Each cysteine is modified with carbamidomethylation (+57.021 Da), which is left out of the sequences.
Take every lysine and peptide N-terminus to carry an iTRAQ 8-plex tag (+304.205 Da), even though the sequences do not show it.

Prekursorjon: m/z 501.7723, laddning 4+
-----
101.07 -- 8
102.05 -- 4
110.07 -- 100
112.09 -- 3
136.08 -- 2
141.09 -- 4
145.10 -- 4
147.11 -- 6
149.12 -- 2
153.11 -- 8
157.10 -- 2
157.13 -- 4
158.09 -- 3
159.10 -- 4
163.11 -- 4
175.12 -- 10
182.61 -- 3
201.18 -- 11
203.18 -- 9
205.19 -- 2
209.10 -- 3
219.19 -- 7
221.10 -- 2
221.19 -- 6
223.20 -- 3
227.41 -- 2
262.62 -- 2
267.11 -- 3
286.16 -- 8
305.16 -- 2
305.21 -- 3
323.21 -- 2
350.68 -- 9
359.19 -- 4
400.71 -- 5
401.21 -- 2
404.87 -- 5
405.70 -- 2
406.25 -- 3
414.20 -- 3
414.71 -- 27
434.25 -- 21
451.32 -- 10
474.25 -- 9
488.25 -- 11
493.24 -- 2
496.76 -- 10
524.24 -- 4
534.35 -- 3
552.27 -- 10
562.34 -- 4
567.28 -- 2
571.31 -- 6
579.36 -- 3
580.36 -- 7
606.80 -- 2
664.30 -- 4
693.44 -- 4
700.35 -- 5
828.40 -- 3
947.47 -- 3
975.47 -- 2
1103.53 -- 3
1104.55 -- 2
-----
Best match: EHEQFQHAIEK
Probability correct: 0.99
Also possible: nothing close
Mods: only the fixed ones; Elemental formula: C75[13C]14H138N24[15N]2O26; Calculated mass: 2003.0686 Da; Precursor mass error: -4.2 ppm; Matched intensity: 61%; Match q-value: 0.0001; Observed mass: 2003.060 Da
Fragment ions:
* 110.07 = imm H
* 414.71 = b4++
* 434.25 = b1+
* 488.25 = b5++
* 552.27 = b6++
* 451.32 = y1+
* 350.68 = b3++
* 286.16 = b2++
* 101.07 = imm Q
* 580.36 = y2+
* 571.31 = b2+
* 700.35 = b3+
* 562.34 = y2-H2O+
* 102.05 = imm E
* 693.44 = y3+
* 305.21 = tag ion
* 828.40 = b4+
* 209.10 = HA internal
* 414.20 = b7+++
* 1103.53 = b6+
* 267.11 = HE internal
* 406.25 = a1+
* 975.47 = b5+
* 405.70 = b4-H2O++

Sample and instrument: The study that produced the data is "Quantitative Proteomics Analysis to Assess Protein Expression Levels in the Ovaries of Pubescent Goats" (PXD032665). The sample was taken from Capra hircus. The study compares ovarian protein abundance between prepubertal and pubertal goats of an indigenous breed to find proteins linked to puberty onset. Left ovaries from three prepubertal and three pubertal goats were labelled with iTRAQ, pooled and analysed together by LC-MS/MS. Conditions of this sample: strain: Anhui white goat; material: ovary; itraq mix: prepubertal and pubertal ovaries. The protease used was trypsin. Tandem mass spectra were obtained on Q Exactive HF.